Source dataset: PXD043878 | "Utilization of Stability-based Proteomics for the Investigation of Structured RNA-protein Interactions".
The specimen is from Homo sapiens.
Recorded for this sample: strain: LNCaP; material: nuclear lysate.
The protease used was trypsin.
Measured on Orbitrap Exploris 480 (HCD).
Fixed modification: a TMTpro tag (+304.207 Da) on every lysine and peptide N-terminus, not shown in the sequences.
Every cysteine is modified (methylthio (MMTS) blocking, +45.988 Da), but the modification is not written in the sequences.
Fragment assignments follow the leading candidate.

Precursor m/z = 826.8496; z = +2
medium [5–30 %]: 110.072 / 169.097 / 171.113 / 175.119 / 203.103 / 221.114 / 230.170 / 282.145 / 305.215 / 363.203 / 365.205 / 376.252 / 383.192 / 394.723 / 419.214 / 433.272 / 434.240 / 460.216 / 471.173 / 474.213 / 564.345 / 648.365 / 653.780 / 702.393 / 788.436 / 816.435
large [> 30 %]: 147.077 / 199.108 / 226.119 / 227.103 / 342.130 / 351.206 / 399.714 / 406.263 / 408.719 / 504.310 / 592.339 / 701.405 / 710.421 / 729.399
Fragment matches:
ion	m/z
y1 +Q	147.077
b1 +T	406.263
b2 +W	592.339
b3 +H	729.399
b4 +S	816.435
b8(2+)	653.780
b5-H2O(2+)	474.213
a2	564.345
a3	701.405
a4	788.436
internal PED	342.130
internal PEDE	471.173
imm(H)	110.072
intact tag	305.215
Call: TWHSCPEDEAQ
Confidence: 0.99
Not ruled out: n/a
Mods: only the fixed ones; Elemental formula: C63[13C]7H102N16[15N]2O24S2; Mass error: -5.1 ppm; Explained intensity: 36%; Bonds covered: 6 of 10; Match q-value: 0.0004; Protein: Chromobox protein homolog 3 (CBX3, Q13185); Position in protein: 173-183; Species: Homo sapiens; Measured neutral mass: 1651.685 Da; Peptide ends: one end was not made by the enzyme